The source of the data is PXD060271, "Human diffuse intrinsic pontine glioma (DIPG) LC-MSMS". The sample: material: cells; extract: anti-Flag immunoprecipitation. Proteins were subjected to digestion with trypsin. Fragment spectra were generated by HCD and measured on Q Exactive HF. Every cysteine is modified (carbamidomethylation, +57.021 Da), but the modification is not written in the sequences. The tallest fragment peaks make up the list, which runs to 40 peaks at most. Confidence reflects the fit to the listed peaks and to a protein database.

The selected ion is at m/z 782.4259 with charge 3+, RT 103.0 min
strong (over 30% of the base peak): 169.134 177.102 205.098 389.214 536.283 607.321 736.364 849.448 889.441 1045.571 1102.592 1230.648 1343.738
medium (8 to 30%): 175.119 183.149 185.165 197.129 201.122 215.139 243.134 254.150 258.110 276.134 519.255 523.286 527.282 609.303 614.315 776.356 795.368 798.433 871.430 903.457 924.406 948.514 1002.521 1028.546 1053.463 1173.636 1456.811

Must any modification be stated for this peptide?
No reportable modification.

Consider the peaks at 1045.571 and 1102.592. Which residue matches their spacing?
The difference is 57.021, which corresponds to glycine (G), residue mass 57.021.

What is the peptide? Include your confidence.
GFASGVEQIILGAGPVLEAFGNAK
Match probability: 99%

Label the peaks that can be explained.
389.214 = y4, 536.283 = y5, 607.321 = y6, 736.364 = y7, 849.448 = y8, 948.514 = y9, 1045.571 = y10, 523.286 = y10(2+), 1102.592 = y11, 1173.636 = y12, 1230.648 = y13, 1343.738 = y14, 1456.811 = y15, 205.098 = b2, 276.134 = b3, 519.255 = b6, 776.356 = b8, 889.441 = b9, 1002.521 = b10, 201.122 = y2-17, 1028.546 = y10-17, 871.430 = b9-18, 177.102 = a2, 169.134 = internal PV-28, 197.129 = internal PV, 215.139 = internal LE-28, 243.134 = internal LE, 254.150 = internal GPV, 258.110 = internal EQ

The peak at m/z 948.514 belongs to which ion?
m/z: 948.514 | Ion: y9 | Description: the last 9 residues (VLEAFGNAK), charge 1+

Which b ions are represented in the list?
b2, b3, b6, b8, b9 and b10.

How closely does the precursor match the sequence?
From the calculated m/z, 782.4215, an error of +5.6 ppm follows.

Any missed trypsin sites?
Missed sites: 0.